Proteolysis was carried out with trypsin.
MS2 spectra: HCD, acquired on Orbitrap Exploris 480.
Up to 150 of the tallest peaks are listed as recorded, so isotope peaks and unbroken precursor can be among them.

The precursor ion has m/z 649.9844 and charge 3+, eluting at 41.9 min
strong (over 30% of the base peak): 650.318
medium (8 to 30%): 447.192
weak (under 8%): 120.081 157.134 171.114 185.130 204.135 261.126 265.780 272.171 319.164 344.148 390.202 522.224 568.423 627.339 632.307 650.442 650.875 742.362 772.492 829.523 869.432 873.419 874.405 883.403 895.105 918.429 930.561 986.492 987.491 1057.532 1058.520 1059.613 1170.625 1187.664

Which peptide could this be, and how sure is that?
  IASEDDFLALMDAHFPR: 99%

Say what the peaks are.
* 157.13 = a2
* 1057.53 = y9
* 986.49 = y8
* 185.13 = b2
* 627.34 = y5
* 873.42 = y7
* 742.36 = y6
* 120.08 = imm F
* 987.49 = y8 M+1
* 272.17 = y2
* 1170.63 = y10
Looks chimeric with: IGAETGASILLGAK (2+, m/z 650.88): b2 171.11, y8 772.49, y9 829.52, y10 930.56, y11 1059.61, y13 1187.66